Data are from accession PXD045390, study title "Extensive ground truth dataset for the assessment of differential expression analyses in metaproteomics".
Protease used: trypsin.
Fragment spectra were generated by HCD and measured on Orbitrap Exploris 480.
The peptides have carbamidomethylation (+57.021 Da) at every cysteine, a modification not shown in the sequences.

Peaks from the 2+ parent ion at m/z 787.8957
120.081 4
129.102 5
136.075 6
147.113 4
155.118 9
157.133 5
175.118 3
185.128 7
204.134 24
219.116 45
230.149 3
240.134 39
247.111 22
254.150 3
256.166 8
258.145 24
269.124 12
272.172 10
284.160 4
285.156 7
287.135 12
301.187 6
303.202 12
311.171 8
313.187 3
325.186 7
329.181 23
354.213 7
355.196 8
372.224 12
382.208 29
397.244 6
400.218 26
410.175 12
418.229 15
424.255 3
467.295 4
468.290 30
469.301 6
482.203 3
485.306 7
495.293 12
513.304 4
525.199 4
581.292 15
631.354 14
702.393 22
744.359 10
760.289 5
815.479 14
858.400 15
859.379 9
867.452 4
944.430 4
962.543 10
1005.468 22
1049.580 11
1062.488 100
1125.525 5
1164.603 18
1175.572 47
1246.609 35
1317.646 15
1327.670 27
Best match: GSIAALGFNYYDVGK, secure, 99%
Modified residues: none
Theoretical neutral mass: 1573.7777 Da
Explained intensity: 60%
Cleavages seen: 12 of 14
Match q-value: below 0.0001
Stretches of unproven order: G1-I3
Fragment assignments: 147.113 y1 +K, 204.134 y2 +G, 303.202 y3 +V, 418.229 y4 +D, 581.292 y5 +Y, 744.359 y6 +Y, 858.400 y7 +N, 1005.468 y8 +F, 1062.488 y9 +G, 1175.572 y10 +L, 1246.609 y11 +A, 1317.646 y12 +A, 258.145 b3 +GSI, 329.181 b4 +A, 400.218 b5 +A, 513.304 b6 +L, 129.102 y1-H2O, 240.134 b3-H2O, 311.171 b4-H2O, 382.208 b5-H2O, 495.293 b6-H2O, 230.149 a3, 301.187 a4, 372.224 a5, 485.306 a6, 157.133 IA-CO internal, 185.128 IA internal, 256.166 IAA internal, 313.187 AALG internal, 482.203 GFNY internal, 120.081 immonium F, 136.075 immonium Y
Probable second peptide in the scan: M(ox)VYDSFIAYPVPR [z=2] - 175.118 y1, 247.111 b2, 272.172 y2, 410.175 b3, 468.290 y4, 525.199 b4, 631.354 y5, 702.393 y6, 815.479 y7, 962.543 y8, 1049.580 y9, 1164.603 y10, 1327.670 y11